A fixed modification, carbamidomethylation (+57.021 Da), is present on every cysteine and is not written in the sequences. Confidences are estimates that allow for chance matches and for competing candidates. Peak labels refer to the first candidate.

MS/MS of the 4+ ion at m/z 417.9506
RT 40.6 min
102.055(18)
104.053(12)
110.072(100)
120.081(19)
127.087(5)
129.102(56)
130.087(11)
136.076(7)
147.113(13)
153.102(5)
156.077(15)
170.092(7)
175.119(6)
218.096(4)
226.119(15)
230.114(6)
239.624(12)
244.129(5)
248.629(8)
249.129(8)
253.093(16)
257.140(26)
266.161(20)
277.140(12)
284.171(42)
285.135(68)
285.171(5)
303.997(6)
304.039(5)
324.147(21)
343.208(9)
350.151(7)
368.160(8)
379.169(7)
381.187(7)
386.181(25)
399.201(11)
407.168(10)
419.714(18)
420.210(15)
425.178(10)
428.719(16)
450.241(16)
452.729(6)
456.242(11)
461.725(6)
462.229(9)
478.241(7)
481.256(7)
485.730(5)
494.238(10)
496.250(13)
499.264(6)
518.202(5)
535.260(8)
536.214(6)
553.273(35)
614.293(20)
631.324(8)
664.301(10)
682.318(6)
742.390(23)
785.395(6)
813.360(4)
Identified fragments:
| m/z | ion |
|---|---|
| 102.055 | immonium E |
| 104.053 | immonium M |
| 110.072 | immonium H |
| 120.081 | immonium F |
| 129.102 | y1-H2O |
| 130.087 | y1-NH3 |
| 147.113 | y1 |
| 239.624 | y4-H2O 2+ |
| 244.129 | internal DK |
| 248.629 | y4 2+ |
| 253.093 | internal DH |
| 257.140 | a2 |
| 266.161 | y2-H2O |
| 277.140 | y5 2+ |
| 284.171 | y2 |
| 285.135 | b2 |
| 381.187 | y3-H2O |
| 386.181 | b3 |
| 399.201 | y3 |
| 407.168 | internal GPDH |
| 419.714 | b7-H2O 2+ |
| 420.210 | b7-NH3 2+ |
| 428.719 | b7 2+ |
| 478.241 | y4-H2O |
| 481.256 | b4-H2O |
| 485.730 | b8-NH3 2+ |
| 494.238 | b8 2+ |
| 496.250 | y4 |
| 499.264 | b4 |
| 535.260 | y5-H2O |
| 553.273 | y5 |
| 614.293 | b5 |
| 664.301 | y6-H2O |
| 682.318 | y6 |
| 742.390 | b6 |
| 813.360 | y7 |
Proposed peptides:
* HFTLDKNMEGPDHK, 0.99
Elemental formula: C72H109N21O23S; Calculated monoisotopic mass: 1667.7726 Da; Precursor mass error: +0.4 ppm; Intensity explained: 75%; Backbone bonds with an ion: 12 of 13; From protein: N-acetylneuraminate synthase (neuB, A0AAI8MNA6); Protein positions: 227-240; Protein's organism: Helicobacter cinaedi; Neutral mass: 1667.773 Da; Order taken from the database: H1-F2

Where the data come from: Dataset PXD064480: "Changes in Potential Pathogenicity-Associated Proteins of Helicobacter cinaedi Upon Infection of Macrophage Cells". The sample comes from Helicobacter cinaedi CCUG 18818 = ATCC BAA-847. The proteins were cleaved with trypsin. Spectrometer: Q Exactive HF.